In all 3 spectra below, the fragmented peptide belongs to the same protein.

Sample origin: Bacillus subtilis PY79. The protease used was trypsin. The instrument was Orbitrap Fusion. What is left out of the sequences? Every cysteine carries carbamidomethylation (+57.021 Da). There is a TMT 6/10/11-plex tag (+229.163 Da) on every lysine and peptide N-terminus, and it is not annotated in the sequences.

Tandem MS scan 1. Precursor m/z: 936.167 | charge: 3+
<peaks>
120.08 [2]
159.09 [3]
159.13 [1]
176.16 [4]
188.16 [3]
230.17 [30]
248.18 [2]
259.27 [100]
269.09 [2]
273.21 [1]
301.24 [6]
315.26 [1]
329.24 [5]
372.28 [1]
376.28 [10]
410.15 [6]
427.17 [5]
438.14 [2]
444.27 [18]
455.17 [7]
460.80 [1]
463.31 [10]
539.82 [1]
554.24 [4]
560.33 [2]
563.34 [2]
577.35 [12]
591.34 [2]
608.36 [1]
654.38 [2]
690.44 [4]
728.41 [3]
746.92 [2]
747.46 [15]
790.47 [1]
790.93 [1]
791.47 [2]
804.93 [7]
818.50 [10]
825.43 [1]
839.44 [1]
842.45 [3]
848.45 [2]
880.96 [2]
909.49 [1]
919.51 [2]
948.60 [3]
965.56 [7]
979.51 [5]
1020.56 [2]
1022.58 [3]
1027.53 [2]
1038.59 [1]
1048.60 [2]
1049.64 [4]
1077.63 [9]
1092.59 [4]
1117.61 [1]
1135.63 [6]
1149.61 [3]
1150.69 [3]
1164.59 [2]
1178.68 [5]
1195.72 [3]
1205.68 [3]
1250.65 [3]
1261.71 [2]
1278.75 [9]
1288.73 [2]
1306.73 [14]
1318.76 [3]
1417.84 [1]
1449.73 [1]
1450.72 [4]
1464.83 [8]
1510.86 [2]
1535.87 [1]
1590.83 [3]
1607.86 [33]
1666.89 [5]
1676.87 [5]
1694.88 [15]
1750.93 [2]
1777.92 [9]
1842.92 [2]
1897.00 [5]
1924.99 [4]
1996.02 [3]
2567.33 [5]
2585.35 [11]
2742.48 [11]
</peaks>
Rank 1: VDFKETQWDSM(+15.99)FAGLNSK, fairly confident, 90%
Peak annotations:
| m/z | ion |
|---|---|
| 120.08 | imm(F) |
| 159.09 | imm(W) |
| 230.17 | whole tag |
| 301.24 | a1 |
| 329.24 | b1 |
| 376.28 | y1 |
| 444.27 | b2 |
| 463.31 | y2 |
| 560.33 | y3-NH3 |
| 563.34 | a3 |
| 577.35 | y3 |
| 591.34 | b3 |
| 690.44 | y4 |
| 746.92 | b8^2 |
| 747.46 | y5 |
| 818.50 | y6 |
| 839.44 | b10-NH3^2 |
| 948.60 | b4 |
| 965.56 | y7 |
| 1048.60 | y8-CH4SO |
| 1049.64 | a5 |
| 1077.63 | b5 |
| 1135.63 | y9-CH4SO |
| 1150.69 | a6 |
| 1178.68 | b6 |
| 1250.65 | y10-CH4SO |
| 1288.73 | b7-H2O |
| 1590.83 | b9-NH3 |
| 1607.86 | b9 |
| 1666.89 | a10 |
| 1676.87 | b10-H2O |
| 1694.88 | b10 |
| 1777.92 | b11-CH4SO |
| 1924.99 | b12-CH4SO |
| 1996.02 | b13-CH4SO |

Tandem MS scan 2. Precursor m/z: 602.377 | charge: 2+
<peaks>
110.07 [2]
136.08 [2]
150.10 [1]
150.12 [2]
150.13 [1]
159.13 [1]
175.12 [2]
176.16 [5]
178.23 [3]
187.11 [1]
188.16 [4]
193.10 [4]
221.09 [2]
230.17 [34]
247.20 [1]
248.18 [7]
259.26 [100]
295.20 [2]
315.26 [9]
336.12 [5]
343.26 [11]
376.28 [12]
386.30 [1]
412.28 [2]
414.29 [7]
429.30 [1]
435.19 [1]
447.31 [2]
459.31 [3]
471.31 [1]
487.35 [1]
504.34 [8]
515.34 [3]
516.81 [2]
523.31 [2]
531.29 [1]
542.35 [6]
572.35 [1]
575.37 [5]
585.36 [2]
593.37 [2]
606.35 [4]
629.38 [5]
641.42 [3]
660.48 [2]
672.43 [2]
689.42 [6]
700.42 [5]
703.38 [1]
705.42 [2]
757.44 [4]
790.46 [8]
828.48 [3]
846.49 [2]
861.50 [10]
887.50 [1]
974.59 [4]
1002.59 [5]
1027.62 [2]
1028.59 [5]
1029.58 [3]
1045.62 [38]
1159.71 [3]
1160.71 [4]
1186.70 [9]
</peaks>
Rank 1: LATNAGAK, confident, 99%
Peak annotations:
| m/z | ion |
|---|---|
| 230.17 | whole tag |
| 315.26 | a1 |
| 343.26 | b1 |
| 376.28 | y1 |
| 386.30 | a2 |
| 414.29 | b2 |
| 429.30 | y2-H2O |
| 447.31 | y2 |
| 487.35 | a3 |
| 504.34 | y3 |
| 515.34 | b3 |
| 575.37 | y4 |
| 593.37 | precursor-H2O^2 |
| 629.38 | b4 |
| 672.43 | a5 |
| 689.42 | y5 |
| 700.42 | b5 |
| 757.44 | b6 |
| 790.46 | y6 |
| 828.48 | b7 |
| 861.50 | y7 |

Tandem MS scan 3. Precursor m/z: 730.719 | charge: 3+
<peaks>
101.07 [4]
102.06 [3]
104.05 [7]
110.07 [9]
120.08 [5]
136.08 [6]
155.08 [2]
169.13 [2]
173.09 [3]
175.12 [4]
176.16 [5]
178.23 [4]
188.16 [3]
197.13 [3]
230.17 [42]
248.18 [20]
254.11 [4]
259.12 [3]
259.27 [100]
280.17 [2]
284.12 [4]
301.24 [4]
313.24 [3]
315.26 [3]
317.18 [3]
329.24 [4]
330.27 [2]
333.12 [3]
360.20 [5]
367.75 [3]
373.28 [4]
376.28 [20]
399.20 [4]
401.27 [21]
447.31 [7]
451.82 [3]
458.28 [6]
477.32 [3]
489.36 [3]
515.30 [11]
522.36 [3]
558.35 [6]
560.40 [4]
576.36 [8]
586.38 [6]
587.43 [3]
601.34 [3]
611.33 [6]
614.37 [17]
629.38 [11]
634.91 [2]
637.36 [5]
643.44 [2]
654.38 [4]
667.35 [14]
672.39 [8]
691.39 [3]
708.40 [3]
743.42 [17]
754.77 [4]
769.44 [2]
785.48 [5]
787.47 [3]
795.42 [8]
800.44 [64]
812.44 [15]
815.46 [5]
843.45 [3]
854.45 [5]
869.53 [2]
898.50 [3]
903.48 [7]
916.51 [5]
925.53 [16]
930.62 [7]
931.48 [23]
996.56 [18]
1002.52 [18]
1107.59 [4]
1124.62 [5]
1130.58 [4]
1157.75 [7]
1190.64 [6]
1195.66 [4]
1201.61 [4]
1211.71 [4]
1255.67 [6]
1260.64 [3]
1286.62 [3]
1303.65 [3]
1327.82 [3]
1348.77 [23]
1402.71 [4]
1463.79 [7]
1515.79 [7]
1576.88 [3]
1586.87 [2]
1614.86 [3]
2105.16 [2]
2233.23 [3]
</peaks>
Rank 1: VEGVEGMAQALQM(+15.99)IQQGR, fairly confident, 90%
Peak annotations:
| m/z | ion |
|---|---|
| 101.07 | imm(Q) |
| 102.06 | imm(E) |
| 104.05 | imm(M) |
| 175.12 | y1 |
| 230.17 | whole tag |
| 301.24 | a1 |
| 329.24 | b1 |
| 360.20 | y3 |
| 458.28 | b2 |
| 515.30 | b3 |
| 586.38 | a4 |
| 601.34 | y5 |
| 614.37 | b4 |
| 743.42 | b5 |
| 800.44 | b6 |
| 812.44 | y7-CH4SO |
| 903.48 | a7 |
| 931.48 | b7 |
| 996.56 | y9-CH4SO |
| 1002.52 | b8 |
| 1124.62 | y10-CH4SO |
| 1130.58 | b9 |
| 1195.66 | y11-CH4SO |
| 1201.61 | b10 |

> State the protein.
L-cystine-binding protein TcyA (tcyA, P42199).

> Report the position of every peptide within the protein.
VDFKETQWDSMFAGLNSK (87-104), LATNAGAK (166-173), VEGVEGMAQALQMIQQGR (174-191).

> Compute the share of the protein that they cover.
Together they cover 44 out of 268 residues (16%).